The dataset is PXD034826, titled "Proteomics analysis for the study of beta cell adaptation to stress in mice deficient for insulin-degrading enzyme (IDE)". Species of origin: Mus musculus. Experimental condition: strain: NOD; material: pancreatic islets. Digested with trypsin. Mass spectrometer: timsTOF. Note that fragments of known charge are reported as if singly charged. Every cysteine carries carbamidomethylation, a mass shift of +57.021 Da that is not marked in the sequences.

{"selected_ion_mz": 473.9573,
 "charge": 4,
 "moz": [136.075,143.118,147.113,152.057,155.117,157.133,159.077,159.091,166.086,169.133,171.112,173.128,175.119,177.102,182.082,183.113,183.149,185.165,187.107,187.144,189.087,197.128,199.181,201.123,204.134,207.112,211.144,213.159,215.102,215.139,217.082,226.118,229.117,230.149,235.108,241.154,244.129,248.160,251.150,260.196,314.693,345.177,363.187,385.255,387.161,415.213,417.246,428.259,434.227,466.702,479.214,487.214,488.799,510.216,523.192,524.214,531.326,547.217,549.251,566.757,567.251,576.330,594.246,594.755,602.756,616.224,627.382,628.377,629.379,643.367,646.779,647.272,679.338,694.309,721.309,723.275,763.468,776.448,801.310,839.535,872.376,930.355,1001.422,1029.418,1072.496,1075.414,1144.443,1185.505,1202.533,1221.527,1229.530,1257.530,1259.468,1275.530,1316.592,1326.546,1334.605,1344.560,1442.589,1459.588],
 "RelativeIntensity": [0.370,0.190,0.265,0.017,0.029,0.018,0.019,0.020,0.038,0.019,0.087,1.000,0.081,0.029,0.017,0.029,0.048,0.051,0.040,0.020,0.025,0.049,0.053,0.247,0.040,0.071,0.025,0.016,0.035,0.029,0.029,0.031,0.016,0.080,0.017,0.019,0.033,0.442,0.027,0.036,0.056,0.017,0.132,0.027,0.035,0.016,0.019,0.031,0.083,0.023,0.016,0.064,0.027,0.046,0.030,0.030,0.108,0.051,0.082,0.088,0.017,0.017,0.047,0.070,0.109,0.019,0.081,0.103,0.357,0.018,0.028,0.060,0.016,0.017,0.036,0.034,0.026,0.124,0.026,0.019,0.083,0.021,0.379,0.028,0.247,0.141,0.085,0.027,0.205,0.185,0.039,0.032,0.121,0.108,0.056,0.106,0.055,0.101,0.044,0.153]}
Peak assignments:
- 136.075: immonium Y
- 147.113: y1+
- 173.128: a2+
- 183.113: b2-H2O+
- 201.123: b2+
- 230.149: y2-H2O+
- 248.160: y2+
- 345.177: y3-H2O+
- 363.187: y3+
- 415.213: b4+
- 434.227: y4+
- 549.251: y5+
- 1229.530: b11+
- 1326.546: b12-H2O+
- 1344.560: b12+
- 1459.588: b13+
Interpretation: SIVDLYTGNVEDDADTK plus a calcium ion in place of two protons (+37.947 Da), site not determined
Reliability: strong, 90%
Protein: ERO1-like protein beta (Ero1b, Q8R2E9)